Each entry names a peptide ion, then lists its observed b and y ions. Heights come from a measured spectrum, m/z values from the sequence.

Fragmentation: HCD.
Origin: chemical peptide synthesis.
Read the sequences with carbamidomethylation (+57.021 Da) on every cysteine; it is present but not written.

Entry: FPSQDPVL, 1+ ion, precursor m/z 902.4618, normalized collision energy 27
231.170 <2>(y2)  245.128 <9>(b2)  328.223 <20>(y3)  332.160 <4>(b3)  443.250 <7>(y4)
460.219 <11>(b4)  571.309 <2>(y5)  575.246 <100>(b5)  658.341 <1>(y6)  672.299 <2>(b6)
755.393 <12>(y7)  771.367 <23>(b7)

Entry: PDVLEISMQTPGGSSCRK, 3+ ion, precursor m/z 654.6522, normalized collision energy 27
147.113 <14>(y1)  213.087 <72>(b2)  312.155 <66>(b3)  424.706 <100>(y8²⁺)  475.230 <17>(y9²⁺)
539.259 <5>(y10²⁺)  550.277 <6>(y4)  554.282 <40>(b5)  604.779 <7>(y11²⁺)  637.309 <13>(y5)
648.295 <47>(y12²⁺)  667.366 <29>(b6)  694.330 <7>(y6)  704.837 <38>(y13²⁺)  751.352 <18>(y7)
754.398 <24>(b7)  769.359 <51>(y14²⁺)  825.901 <49>(y15²⁺)  848.404 <89>(y8)  875.435 <33>(y16²⁺)
932.948 <24>(y17²⁺)  949.452 <18>(y9)  1013.497 <10>(b9)  1114.545 <7>(b10)

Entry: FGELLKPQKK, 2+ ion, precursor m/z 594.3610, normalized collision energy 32
147.113 <31>(y1)  205.097 <47>(b2)  275.208 <19>(y2)  314.711 <1>(y5²⁺)  334.140 <85>(b3)
371.253 <2>(y6²⁺)  403.266 <5>(y3)  427.795 <12>(y7²⁺)  447.224 <41>(b4)  492.316 <16>(y8²⁺)
500.319 <100>(y4)  520.827 <48>(y9²⁺)  560.308 <16>(b5)  628.414 <59>(y5)  688.403 <5>(b6)
741.498 <51>(y6)  854.582 <33>(y7)  913.514 <9>(b8)  983.625 <10>(y8)  1040.646 <17>(y9)
1041.609 <14>(b9)

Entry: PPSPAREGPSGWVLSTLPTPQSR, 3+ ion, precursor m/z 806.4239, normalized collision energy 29
175.119 <5>(y1)  195.113 <3>(b2)  244.135 <1>(y4²⁺)  282.145 <7>(b3)  343.185 <10>(y6²⁺)
399.727 <3>(y7²⁺)  487.262 <9>(y4)  517.257 <3>(b11²⁺)  588.310 <4>(y5)  610.296 <20>(b12²⁺)
659.831 <43>(b13²⁺)  685.363 <100>(y6)  716.373 <26>(b14²⁺)  735.378 <3>(b7)  759.889 <13>(b15²⁺)
792.400 <11>(b8)  798.447 <15>(y7)  810.412 <9>(b16²⁺)  866.954 <12>(b17²⁺)  899.495 <14>(y8)
986.527 <28>(y9)  1033.506 <2>(b11)  1068.563 <6>(y20²⁺)  1099.611 <16>(y10)  1112.079 <6>(y21²⁺)
1160.606 <15>(y22²⁺)  1198.679 <3>(y11)  1219.585 <3>(b12)  1318.654 <4>(b13)  1431.738 <2>(b14)

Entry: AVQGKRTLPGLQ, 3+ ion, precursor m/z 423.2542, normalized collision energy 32
147.076 <100>(y1)  171.113 <24>(b2)  260.160 <6>(y2)  299.171 <7>(b3)  320.698 <1>(b6²⁺)
414.235 <2>(y4)  427.764 <6>(b8²⁺)  476.290 <6>(b9²⁺)  504.801 <24>(b10²⁺)  561.343 <4>(b11²⁺)
640.389 <3>(b6)  741.437 <5>(b7)  854.521 <17>(b8)  912.562 <3>(y8)  951.573 <20>(b9)
1008.595 <21>(b10)

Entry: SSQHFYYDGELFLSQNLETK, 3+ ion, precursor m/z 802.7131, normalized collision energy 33
147.113 <33>(y1)  248.160 <23>(y2)  377.203 <8>(y3)  440.189 <9>(b4)  587.257 <31>(b5)
604.330 <24>(y5)  607.741 <9>(b10²⁺)  732.389 <20>(y6)  750.321 <29>(b6)  819.421 <100>(y7)
932.505 <62>(y8)  1028.411 <21>(b8)  1079.573 <35>(y9)  1085.432 <10>(b9)  1192.657 <19>(y10)
1214.475 <65>(b10)  1327.559 <30>(b11)

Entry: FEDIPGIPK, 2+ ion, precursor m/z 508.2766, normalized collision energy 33
147.113 <41>(y1)  244.166 <89>(y2)  256.166 <6>(y5²⁺)  277.118 <57>(b2)  392.145 <67>(b3)
414.271 <5>(y4)  511.324 <100>(y5)  624.408 <12>(y6)  739.435 <71>(y7)  868.477 <27>(y8)

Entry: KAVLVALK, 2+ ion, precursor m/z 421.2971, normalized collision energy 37
147.113 <100>(y1)  200.139 <13>(b2)  260.197 <59>(y2)  299.208 <16>(b3)  331.234 <72>(y3)
412.292 <20>(b4)  430.302 <34>(y4)  511.360 <16>(b5)  543.386 <22>(y5)  582.397 <14>(b6)
642.455 <20>(y6)  695.481 <1>(b7)  713.492 <27>(y7)

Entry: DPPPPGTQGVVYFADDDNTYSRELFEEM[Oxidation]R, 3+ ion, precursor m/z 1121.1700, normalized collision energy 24
213.087 <50>(b2)  310.140 <57>(b3)  322.154 <2>(y2)  407.193 <16>(b4)  790.373 <3>(b8)
795.865 <13>(y12²⁺)  853.378 <8>(y13²⁺)  910.891 <9>(y14²⁺)  1158.989 <4>(y18²⁺)  1208.524 <10>(y19²⁺)
1286.568 <10>(y21²⁺)  1350.598 <5>(y22²⁺)  1401.122 <5>(y23²⁺)  1429.632 <13>(y24²⁺)  1478.159 <45>(y25²⁺)
1526.685 <100>(y26²⁺)  1575.211 <66>(y27²⁺)

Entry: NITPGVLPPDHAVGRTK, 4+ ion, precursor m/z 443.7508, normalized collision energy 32
147.113 <6>(y1)  228.134 <12>(b2)  329.182 <10>(b3)  359.865 <11>(y10³⁺)  384.727 <11>(y7²⁺)
442.241 <4>(y8²⁺)  461.283 <7>(y4)  481.940 <3>(y14³⁺)  483.256 <6>(b5)  490.767 <31>(y9²⁺)
539.294 <100>(y10²⁺)  560.352 <8>(y5)  582.325 <15>(b6)  595.836 <5>(y11²⁺)  631.389 <9>(y6)
645.370 <1>(y12²⁺)  673.881 <3>(y13²⁺)  768.448 <8>(y7)  883.474 <3>(y8)  980.527 <7>(y9)

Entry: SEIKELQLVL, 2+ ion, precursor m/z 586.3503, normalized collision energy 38
132.102 <32>(y1)  217.082 <92>(b2)  231.170 <50>(y2)  330.166 <25>(b3)  344.254 <1>(y3)
350.697 <6>(b6²⁺)  414.727 <12>(b7²⁺)  458.261 <14>(b4)  587.304 <59>(b5)  700.388 <80>(b6)
828.446 <100>(b7)  842.535 <2>(y7)  941.530 <33>(b8)

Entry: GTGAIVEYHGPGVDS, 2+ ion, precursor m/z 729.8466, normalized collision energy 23
159.076 <6>(b2)  216.098 <5>(b3)  221.077 <15>(y2)  287.135 <64>(b4)  320.145 <1>(y3)
400.219 <53>(b5)  474.219 <5>(y5)  499.287 <20>(b6)  530.241 <4>(y10²⁺)  531.241 <12>(y6)
570.278 <4>(b12²⁺)  586.783 <6>(y11²⁺)  619.812 <15>(b13²⁺)  622.301 <2>(y12²⁺)  628.330 <9>(b7)
650.812 <5>(y13²⁺)  668.300 <16>(y7)  677.325 <16>(b14²⁺)  701.336 <2>(y14²⁺)  791.393 <2>(b8)
831.363 <30>(y8)  928.452 <4>(b9)  960.406 <56>(y9)  985.474 <3>(b10)  1059.474 <100>(y10)
1082.526 <1>(b11)  1139.548 <3>(b12)  1172.558 <30>(y11)  1238.616 <7>(b13)  1243.595 <2>(y12)
1300.617 <6>(y13)

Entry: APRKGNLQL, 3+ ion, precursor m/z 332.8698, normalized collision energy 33
132.102 <100>(y1)  169.097 <8>(b2)  255.661 <4>(b5²⁺)  312.682 <51>(b6²⁺)  325.198 <80>(b3)
369.224 <58>(b7²⁺)  433.254 <11>(b8²⁺)  453.293 <9>(b4)  510.315 <22>(b5)  624.358 <84>(b6)
737.442 <6>(b7)

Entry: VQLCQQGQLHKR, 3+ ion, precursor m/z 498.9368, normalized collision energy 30
175.119 <14>(y1)  228.134 <37>(b2)  303.214 <9>(y2)  341.218 <3>(b3)  369.722 <2>(y6²⁺)
433.751 <3>(y7²⁺)  440.273 <14>(y3)  497.781 <9>(y8²⁺)  553.357 <8>(y4)  577.796 <69>(y9²⁺)
634.338 <100>(y10²⁺)  698.367 <15>(y11²⁺)  738.437 <19>(y6)  866.495 <13>(y7)  994.554 <11>(y8)